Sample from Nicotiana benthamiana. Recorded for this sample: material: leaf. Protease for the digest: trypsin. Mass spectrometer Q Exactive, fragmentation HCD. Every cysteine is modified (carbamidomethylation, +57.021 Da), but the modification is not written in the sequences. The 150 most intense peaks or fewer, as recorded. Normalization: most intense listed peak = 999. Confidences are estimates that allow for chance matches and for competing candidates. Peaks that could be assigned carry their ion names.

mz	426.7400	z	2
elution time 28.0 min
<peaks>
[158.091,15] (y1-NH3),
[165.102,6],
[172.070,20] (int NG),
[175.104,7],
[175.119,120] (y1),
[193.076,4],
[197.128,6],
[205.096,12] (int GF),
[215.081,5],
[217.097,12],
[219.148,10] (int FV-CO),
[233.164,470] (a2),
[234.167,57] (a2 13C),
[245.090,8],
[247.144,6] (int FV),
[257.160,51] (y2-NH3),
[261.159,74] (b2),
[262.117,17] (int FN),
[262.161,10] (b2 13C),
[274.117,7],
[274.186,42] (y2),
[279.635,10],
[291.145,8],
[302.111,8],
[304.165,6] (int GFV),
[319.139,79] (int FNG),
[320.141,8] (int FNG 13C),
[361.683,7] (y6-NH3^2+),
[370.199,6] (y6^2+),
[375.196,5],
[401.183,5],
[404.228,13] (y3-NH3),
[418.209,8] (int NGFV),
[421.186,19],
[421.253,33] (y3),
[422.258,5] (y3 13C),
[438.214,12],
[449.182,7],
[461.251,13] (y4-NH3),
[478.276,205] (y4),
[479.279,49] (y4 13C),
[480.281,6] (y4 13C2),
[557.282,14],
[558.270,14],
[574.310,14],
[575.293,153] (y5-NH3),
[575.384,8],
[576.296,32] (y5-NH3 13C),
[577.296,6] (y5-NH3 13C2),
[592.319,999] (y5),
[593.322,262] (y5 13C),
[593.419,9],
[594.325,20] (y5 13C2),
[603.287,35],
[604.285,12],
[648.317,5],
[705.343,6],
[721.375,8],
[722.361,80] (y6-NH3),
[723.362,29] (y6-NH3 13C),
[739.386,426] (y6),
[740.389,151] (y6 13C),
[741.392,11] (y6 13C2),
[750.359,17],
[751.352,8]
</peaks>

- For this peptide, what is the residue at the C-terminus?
  Arginine, symbol R.

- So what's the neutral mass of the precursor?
  Taking the proton mass 1.00728 off the m/z and then multiplying by 2 gives 851.465 Da.

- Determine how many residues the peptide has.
  Peptide length = 7 residues.

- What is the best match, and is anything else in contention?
  LFNGFVR, probability 99%

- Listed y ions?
  y1, y2, y3, y4, y5 and y6.

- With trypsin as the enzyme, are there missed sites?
  None were missed.

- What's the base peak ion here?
  You are looking at y5 at m/z 592.319, which corresponds to the last 5 residues (NGFVR), charge 1+.

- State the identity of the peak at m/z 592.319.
  The identity of the m/z 592.319 peak is y5: the last 5 residues (NGFVR), charge 1+.